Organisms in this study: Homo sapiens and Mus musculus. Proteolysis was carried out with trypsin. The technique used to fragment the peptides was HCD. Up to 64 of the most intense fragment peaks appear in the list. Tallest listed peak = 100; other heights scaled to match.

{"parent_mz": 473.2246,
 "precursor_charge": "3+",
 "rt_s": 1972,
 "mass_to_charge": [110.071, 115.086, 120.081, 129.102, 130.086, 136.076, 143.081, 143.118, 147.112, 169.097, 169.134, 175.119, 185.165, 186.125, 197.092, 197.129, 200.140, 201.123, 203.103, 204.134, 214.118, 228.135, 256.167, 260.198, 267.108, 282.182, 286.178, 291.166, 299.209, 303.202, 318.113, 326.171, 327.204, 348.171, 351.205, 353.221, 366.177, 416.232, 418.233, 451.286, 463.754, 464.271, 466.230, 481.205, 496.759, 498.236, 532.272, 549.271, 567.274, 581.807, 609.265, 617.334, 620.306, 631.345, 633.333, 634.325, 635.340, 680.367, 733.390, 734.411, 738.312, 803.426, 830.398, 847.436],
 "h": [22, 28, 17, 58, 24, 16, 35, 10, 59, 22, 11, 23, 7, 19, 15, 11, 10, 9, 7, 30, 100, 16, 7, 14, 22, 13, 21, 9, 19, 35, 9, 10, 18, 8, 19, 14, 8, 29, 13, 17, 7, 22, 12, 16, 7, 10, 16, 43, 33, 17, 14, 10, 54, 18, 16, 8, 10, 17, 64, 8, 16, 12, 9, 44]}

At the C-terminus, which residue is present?
Lysine, written K.

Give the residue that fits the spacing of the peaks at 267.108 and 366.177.
The separation is 99.069, consistent with valine (V) at residue mass 99.068.

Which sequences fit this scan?
HEVDQELTDGFK (almost certain, 99%)

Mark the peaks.
147.11: y1+; 351.21: y3+; 466.23: y4+; 567.27: y5+; 680.37: y6+; 267.11: b2+; 366.18: b3+; 481.21: b4+; 609.27: b5+; 738.31: b6+; 129.10: y1-H2O+; 130.09: y1-NH3+; 549.27: y5-H2O+; 348.17: b3-H2O+; 110.07: H immonium; 120.08: F immonium
Further peaks fit a co-eluting peptide: VNLAMDVGK/2 at m/z 473.75, with 204.13: y2+; 214.12: b2+; 303.20: y3+; 327.20: b3+; 418.23: y4+; 620.31: y6+; 733.39: y7+; 847.44: y8+